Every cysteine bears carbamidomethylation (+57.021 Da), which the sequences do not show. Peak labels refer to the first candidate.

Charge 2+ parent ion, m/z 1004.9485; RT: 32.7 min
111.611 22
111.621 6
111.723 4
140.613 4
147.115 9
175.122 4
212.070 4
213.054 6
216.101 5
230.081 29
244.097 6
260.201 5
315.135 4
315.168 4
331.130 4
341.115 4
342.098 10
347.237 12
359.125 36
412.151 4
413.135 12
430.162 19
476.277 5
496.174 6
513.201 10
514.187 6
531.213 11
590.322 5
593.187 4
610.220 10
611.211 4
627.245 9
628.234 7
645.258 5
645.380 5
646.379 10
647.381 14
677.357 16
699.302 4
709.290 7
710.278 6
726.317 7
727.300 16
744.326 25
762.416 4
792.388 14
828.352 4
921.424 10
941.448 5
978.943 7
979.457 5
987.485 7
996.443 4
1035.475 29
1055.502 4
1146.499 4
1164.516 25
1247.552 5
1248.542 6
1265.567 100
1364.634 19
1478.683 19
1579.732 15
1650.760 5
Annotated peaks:
* 1265.567 = y(11)
* 359.125 = b(3)
* 230.081 = b(2)
* 1035.475 = y(9)
* 744.326 = b(7)
* 1164.516 = y(10)
* 1364.634 = y(12)
* 430.162 = b(4)
* 1478.683 = y(13)
* 677.357 = y(6)
* 727.300 = b(7)-NH3
* 1579.732 = y(14)
* 792.388 = y(7)
* 347.237 = y(3)
* 413.135 = b(4)-NH3
* 531.213 = b(5)
* 921.424 = y(8)
* 513.201 = b(5)-H2O
* 342.098 = b(3)-NH3
* 627.245 = b(6)-H2O
* 147.115 = y(1)
* 726.317 = b(7)-H2O
* 628.234 = b(6)-NH3
* 514.187 = b(5)-NH3
* 213.054 = b(2)-NH3
* 244.097 = internal NE
* 1248.542 = y(11)-NH3
* 645.258 = b(6)
* 476.277 = y(4)
* 1650.760 = y(15)
* 1247.552 = y(11)-H2O
* 260.201 = y(2)
* 590.322 = y(5)
* 216.101 = internal TN
* 828.352 = b(8)-NH3
* 341.115 = b(3)-H2O
* 996.443 = precursor-NH3 2+
* 212.070 = b(2)-H2O
* 331.130 = a(3)
* 412.151 = b(4)-H2O
* 315.168 = internal TNV
* 1146.499 = y(10)-H2O
* 315.135 = internal NEA
Suggested sequence: DNEATNVTENEDSNESLK (0.99)
Modifications: none; Chemical formula: C78H125N23O39; Monoisotopic mass: 2007.8505 Da; Intensity explained: 80%; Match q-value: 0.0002; From protein: Phosphatase (CKN69_12050, A0A5F0MZV2); Position in protein: 227-244

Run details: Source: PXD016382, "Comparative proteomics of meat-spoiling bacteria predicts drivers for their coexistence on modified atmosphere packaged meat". Sample conditions: material: bacterial cells; medium: meat simulation medium; time: exponential growth phase. The proteins were cleaved with trypsin. Precursors were fragmented using HCD; instrument: Q Exactive HF-X.